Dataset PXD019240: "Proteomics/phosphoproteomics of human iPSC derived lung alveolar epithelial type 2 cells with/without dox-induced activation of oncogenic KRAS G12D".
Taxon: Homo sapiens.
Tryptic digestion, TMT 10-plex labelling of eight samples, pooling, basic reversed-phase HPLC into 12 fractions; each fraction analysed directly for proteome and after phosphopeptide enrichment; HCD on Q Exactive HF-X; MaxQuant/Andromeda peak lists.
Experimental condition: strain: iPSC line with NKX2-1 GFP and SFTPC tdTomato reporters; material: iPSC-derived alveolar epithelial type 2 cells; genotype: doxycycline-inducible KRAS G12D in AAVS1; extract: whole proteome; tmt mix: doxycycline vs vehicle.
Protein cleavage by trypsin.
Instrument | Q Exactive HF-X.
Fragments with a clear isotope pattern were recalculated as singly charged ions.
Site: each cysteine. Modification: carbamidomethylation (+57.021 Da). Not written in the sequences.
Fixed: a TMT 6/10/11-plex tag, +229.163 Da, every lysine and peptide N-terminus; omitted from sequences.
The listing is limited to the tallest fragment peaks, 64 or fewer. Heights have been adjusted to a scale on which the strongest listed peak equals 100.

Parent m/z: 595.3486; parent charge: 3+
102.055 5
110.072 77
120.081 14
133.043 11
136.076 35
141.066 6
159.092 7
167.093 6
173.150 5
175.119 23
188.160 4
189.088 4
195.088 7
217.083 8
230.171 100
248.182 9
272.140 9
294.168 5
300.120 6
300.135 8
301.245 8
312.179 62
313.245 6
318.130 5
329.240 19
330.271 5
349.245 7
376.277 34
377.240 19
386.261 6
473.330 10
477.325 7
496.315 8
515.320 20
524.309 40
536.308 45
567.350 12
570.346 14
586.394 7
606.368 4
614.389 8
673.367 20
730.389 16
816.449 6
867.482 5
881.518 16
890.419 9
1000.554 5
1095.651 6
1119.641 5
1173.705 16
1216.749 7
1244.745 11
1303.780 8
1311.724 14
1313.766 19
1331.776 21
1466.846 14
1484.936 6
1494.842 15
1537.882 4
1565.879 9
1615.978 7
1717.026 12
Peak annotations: 230.171 [tag ion], 376.277 [y1], 329.240 [b1], 1311.724 [b10], 570.346 [y3-NH3], 473.330 [y2], 301.245 [a1], 102.055 [imm(E)], 867.482 [b6-H2O]
Match: VLEEANQAINPK
Assignment confidence: strong
Runners-up: none found
Modifications: only the fixed ones; Chemical formula: C73[13C]8H136N18[15N]2O24; Calculated monoisotopic mass: 1783.0245 Da; Error: -0.3 ppm; Matched intensity: 22%; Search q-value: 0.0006; Taxon: Homo sapiens; Observed mass: 1783.024 Da